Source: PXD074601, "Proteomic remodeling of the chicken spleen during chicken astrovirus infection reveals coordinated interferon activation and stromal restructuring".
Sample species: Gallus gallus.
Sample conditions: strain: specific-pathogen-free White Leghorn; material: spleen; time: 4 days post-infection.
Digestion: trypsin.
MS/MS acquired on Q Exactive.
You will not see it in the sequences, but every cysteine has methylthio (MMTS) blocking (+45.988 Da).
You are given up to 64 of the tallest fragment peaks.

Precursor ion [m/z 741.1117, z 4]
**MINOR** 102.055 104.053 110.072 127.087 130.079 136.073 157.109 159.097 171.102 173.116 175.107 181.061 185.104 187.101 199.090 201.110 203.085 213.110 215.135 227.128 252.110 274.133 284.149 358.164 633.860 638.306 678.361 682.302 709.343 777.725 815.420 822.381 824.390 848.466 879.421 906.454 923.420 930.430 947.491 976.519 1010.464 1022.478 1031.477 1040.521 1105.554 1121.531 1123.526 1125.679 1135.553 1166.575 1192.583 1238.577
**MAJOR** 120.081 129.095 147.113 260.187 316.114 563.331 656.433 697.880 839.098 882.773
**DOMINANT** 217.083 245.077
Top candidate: DEAMAIGGHWSPSLDGPDPEKDPSVLIK
Match confidence: 90%
Runners-up: -
Calculated mass: 2960.4226 Da
Error: -1.7 ppm
Assigned peaks: {"102.055": "immonium E", "104.053": "immonium M", "110.072": "immonium H", "147.113": "y(1)", "203.085": "int AM", "217.083": "a(2)", "245.077": "b(2)", "252.110": "int GGH", "316.114": "b(3)", "563.331": "y(10)++", "656.433": "y(6)", "682.302": "int PDPEKD", "697.880": "y(13)++", "777.725": "y(22)+++", "815.420": "y(23)+++", "839.098": "y(24)+++", "882.773": "y(25)+++", "906.454": "y(26)+++", "947.491": "y(18)++", "1040.521": "y(19)++"}